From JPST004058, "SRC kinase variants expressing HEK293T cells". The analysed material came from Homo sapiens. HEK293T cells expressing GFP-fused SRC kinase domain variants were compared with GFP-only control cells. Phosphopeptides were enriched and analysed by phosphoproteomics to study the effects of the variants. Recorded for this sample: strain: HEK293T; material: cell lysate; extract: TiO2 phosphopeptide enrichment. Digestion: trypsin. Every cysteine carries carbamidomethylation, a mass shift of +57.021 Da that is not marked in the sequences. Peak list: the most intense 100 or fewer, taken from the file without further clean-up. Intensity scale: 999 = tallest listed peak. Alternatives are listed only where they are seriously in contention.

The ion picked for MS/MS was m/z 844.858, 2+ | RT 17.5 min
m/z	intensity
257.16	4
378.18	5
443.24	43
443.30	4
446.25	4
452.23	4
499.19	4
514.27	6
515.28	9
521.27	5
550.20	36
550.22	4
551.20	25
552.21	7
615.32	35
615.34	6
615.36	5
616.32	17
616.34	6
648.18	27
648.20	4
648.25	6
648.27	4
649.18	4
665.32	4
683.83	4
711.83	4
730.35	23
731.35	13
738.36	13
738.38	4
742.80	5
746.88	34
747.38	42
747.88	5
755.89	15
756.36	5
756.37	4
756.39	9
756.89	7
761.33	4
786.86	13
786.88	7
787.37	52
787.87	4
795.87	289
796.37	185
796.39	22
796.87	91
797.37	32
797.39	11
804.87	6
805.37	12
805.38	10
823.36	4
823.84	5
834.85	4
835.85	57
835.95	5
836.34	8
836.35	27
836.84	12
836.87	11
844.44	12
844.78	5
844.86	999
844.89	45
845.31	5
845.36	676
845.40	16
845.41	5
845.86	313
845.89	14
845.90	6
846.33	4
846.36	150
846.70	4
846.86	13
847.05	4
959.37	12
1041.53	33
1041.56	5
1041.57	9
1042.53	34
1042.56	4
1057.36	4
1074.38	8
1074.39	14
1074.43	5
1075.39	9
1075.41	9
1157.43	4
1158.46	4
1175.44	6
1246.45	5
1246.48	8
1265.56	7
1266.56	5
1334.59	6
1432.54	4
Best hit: KQS(ph)GS(ph)PTLDTAPNGR
Chance of being right: 99%
PTMs: phosphorylation on S3 and phosphorylation on S5
Molecular formula: C62H107N21O30P2
Intensity explained: 81%
Bonds covered: 7 of 14
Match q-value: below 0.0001
Interpreted peaks: 443.24 -> y_4 | 514.27 -> y_5 | 615.32 -> y_6 | 730.35 -> y_7 | 1041.53 -> y_10 | 521.27 -> y_10^2+ | 1265.56 -> y_12 | 1432.54 -> y_13 | 257.16 -> b_2 | 648.18 -> b_5 | 959.37 -> b_8 | 1074.39 -> b_9 | 1175.44 -> b_10 | 1246.48 -> b_11 | 1334.59 -> y_13-H3PO4 | 550.20 -> b_5-H3PO4 | 1057.36 -> b_9-NH3 | 1157.43 -> b_10-H2O | 795.87 -> p-H3PO4^2+ | 835.85 -> p-H2O^2+ | 836.34 -> p-NH3^2+ | 844.86 -> p^2+ | 551.20 -> b_5-H3PO4 isotope | 552.21 -> b_5-H3PO4 2nd isotope | 616.32 -> y_6 isotope | 731.35 -> y_7 isotope | 796.37 -> p-H3PO4^2+ isotope | 796.87 -> p-H3PO4^2+ 2nd isotope | 797.37 -> p-H3PO4^2+ 3rd isotope | 836.35 -> p-H2O^2+ isotope | 836.84 -> p-NH3^2+ isotope | 845.36 -> p^2+ isotope | 845.86 -> p^2+ 2nd isotope | 1042.53 -> y_10 isotope | 1075.39 -> b_9 isotope | 1266.56 -> y_12 isotope